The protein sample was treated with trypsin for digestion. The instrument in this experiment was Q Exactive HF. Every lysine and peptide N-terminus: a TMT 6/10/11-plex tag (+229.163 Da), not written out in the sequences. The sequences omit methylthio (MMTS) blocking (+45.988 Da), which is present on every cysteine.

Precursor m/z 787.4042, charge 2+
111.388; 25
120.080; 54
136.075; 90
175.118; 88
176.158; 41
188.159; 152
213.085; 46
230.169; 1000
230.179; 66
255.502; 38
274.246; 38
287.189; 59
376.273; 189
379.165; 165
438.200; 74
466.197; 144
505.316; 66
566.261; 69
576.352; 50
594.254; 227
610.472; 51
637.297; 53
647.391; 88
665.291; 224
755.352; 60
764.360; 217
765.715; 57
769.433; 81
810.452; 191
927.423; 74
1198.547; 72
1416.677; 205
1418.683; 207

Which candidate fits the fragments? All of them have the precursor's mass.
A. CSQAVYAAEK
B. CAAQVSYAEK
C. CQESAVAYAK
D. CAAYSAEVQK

Pick A, CSQAVYAAEK.

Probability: 99%
Explained peaks: 136.075 [imm Y], 230.169 [cleaved tag], 376.273 [y1], 379.165 [b1], 438.200 [a2], 466.197 [b2], 505.316 [y2], 566.261 [a3], 576.352 [y3], 594.254 [b3], 637.297 [a4], 647.391 [y4], 665.291 [b4], 764.360 [b5], 810.452 [y5], 927.423 [b6], 1198.547 [b9]